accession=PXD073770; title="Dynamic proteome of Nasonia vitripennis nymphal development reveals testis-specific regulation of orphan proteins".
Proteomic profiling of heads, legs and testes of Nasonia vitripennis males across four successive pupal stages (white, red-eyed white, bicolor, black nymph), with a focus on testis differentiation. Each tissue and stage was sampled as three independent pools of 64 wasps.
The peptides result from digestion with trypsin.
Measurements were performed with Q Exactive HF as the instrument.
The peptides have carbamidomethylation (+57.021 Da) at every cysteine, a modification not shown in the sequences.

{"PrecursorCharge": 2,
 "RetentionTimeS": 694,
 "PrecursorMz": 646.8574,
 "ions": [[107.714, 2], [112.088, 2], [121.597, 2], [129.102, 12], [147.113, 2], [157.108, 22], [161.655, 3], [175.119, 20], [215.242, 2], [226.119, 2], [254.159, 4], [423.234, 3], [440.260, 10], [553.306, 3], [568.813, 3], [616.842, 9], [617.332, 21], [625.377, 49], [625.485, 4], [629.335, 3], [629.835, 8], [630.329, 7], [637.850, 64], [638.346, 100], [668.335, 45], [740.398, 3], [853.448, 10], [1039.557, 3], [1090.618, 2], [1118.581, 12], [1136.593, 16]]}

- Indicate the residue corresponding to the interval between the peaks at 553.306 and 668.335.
  A difference of 115.029 is observed; it matches aspartate (D), residue mass 115.027.

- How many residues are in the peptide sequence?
  Peptide length = 12 residues.

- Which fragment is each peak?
  p-NH3++ = 638.35; p-H2O++ = 637.85; y6+ = 625.38; b6+ = 668.34; y1-H2O+ = 157.11; y1+ = 175.12; y11+ = 1136.59; b11+ = 1118.58; y4+ = 440.26; b8+ = 853.45; b2+ = 254.16; b5+ = 553.31; y4-NH3+ = 423.23; y10+ = 1039.56; y11++ = 568.81; y7+ = 740.40; R-NH3 immonium = 112.09

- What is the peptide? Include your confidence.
  * RPLGEDGKPPAR, very high, 99%

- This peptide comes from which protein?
  Staphylococcal nuclease domain-containing protein 1 (A0A7M7H6T8), residues 372 to 383 (other genes whose proteins hold it: 1).

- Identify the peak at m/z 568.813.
  m/z 568.813, ion y11++, the last 11 residues (PLGEDGKPPAR), charge 2+.

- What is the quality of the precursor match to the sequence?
  Using the theoretical m/z of 646.8571, one obtains an error of +0.4 ppm.